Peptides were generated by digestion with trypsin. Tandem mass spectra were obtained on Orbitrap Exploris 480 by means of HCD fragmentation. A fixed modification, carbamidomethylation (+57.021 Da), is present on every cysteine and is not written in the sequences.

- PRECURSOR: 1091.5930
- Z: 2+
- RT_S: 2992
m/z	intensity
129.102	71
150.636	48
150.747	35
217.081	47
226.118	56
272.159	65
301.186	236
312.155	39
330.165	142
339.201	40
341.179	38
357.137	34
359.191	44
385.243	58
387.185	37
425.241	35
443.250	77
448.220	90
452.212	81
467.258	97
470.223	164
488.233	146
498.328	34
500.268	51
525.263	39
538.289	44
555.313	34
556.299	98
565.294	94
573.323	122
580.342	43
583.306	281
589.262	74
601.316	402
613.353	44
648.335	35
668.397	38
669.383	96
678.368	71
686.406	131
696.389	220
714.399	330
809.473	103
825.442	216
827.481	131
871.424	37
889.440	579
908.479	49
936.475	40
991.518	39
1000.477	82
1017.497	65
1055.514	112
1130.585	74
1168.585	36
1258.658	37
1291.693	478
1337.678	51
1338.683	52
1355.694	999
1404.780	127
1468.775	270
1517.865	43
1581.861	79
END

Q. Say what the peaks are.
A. 301.186 (y3), 448.220 (y4), 648.335 (y6), 889.440 (y9), 1017.497 (y10), 1130.585 (y11), 1355.694 (y13), 1468.775 (y14), 1581.861 (y15), 272.159 (b3), 359.191 (b4), 488.233 (b5), 601.316 (b6), 714.399 (b7), 827.481 (b8), 129.102 (y1-H2O), 825.442 (y9-CH4SO), 871.424 (y9-H2O), 1000.477 (y10-NH3), 1291.693 (y13-CH4SO), 1337.678 (y13-H2O), 1404.780 (y14-CH4SO), 1517.865 (y15-CH4SO), 341.179 (b4-H2O), 470.223 (b5-H2O), 583.306 (b6-H2O), 696.389 (b7-H2O), 809.473 (b8-H2O), 573.323 (a6), 686.406 (a7), 217.081 (int SE), 226.118 (int PQ), 312.155 (int LSE-H2O), 330.165 (int LSE), 339.201 (int LPQ), 387.185 (int GLSE), 443.250 (int LSEL), 467.258 (int PQLQ), 589.262 (int PGSSIM[Oxidation]), 1338.683 (y13-H2O iso1)

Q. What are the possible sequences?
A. TGLSELILPQLQPGSSIM[Oxidation]PGK
Reliability: 0.99

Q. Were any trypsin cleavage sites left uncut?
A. It has none.

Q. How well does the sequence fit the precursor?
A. We calculate m/z 1091.5930, so the error is 0.0 ppm.

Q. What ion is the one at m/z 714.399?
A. At m/z 714.399 the ion is b7, which denotes the first 7 residues (TGLSELI), charge 1+.